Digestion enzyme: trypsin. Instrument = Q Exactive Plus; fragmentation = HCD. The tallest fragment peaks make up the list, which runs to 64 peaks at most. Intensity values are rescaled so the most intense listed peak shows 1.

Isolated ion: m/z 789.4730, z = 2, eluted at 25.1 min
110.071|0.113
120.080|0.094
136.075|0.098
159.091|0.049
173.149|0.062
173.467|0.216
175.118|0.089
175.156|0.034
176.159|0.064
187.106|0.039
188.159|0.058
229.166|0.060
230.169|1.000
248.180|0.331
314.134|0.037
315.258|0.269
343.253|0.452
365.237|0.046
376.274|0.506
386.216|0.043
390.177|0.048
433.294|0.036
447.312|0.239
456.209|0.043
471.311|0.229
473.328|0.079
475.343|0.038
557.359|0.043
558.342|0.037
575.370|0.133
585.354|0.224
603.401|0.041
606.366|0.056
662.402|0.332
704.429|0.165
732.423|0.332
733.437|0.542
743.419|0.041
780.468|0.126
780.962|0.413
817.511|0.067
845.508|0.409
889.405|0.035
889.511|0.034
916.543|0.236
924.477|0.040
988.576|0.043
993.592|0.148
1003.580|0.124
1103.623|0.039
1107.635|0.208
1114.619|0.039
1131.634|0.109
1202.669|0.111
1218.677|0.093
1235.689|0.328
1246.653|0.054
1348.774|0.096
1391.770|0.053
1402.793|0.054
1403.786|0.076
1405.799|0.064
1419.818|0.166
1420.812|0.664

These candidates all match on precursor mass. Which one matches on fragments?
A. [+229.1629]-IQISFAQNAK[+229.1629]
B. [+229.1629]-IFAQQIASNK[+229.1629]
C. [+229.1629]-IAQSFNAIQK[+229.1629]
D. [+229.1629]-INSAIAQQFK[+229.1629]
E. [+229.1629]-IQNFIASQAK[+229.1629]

E.

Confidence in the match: confident
Assigned peaks: y_1 376.274, y_2 447.312, y_3 575.370, y_4 662.402, y_5 733.437, y_7 993.592, y_8 1107.635, y_9 1235.689, b_1 343.253, b_2 471.311, b_3 585.354, b_4 732.423, b_5 845.508, b_6 916.543, b_7 1003.580, b_8 1131.634, b_9 1202.669, y_3-NH3 558.342, a_1 315.258, a_3 557.359, a_4 704.429, a_5 817.511, precursor-H2O++ 780.468, precursor-NH3++ 780.962, int. QNF 390.177, immonium F 120.080, whole tag 230.169